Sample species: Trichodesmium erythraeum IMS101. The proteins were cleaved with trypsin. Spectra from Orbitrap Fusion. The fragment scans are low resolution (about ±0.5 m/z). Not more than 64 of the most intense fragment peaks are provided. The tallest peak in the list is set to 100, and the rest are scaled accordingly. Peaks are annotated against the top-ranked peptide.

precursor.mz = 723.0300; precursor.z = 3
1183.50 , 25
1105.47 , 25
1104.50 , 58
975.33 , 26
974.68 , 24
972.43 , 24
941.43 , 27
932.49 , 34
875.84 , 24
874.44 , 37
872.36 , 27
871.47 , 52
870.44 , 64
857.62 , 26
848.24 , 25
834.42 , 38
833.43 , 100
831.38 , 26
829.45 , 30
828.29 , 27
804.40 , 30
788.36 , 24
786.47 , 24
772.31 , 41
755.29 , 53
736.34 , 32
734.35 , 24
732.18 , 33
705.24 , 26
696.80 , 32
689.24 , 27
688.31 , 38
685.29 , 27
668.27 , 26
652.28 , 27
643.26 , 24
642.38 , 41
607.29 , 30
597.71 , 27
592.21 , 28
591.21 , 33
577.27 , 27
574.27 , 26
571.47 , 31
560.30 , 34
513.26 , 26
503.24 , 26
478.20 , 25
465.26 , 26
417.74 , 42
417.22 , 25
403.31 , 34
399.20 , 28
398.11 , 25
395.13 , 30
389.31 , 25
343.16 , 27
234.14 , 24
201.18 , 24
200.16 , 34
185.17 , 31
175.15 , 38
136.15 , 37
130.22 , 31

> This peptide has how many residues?
Peptide length = 18 residues.

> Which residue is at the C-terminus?
Arginine, i.e. R.

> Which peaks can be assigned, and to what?
| m/z | ion |
|---|---|
| 136.15 | immonium Y |
| 175.15 | y1+ |
| 185.17 | a2+ |
| 200.16 | y3++ |
| 399.20 | y3+ |
| 417.22 | b7++ |
| 478.20 | b4+ |
| 513.26 | y4+ |
| 574.27 | b5-NH3+ |
| 591.21 | b5+ |
| 642.38 | y5+ |
| 668.27 | y11++ |
| 705.24 | b6+ |
| 732.18 | y12++ |
| 755.29 | y6+ |
| 828.29 | b14++ |
| 833.43 | b7+ |
| 834.42 | b7+ iso1 |
| 870.44 | y7+ |
| 932.49 | b8+ |
| 941.43 | y8+ |
| 1104.50 | y9+ |
| 1105.47 | y9+ iso1 |

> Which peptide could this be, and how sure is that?
  VLQHLNQVMYADLENSHR, probability 0.99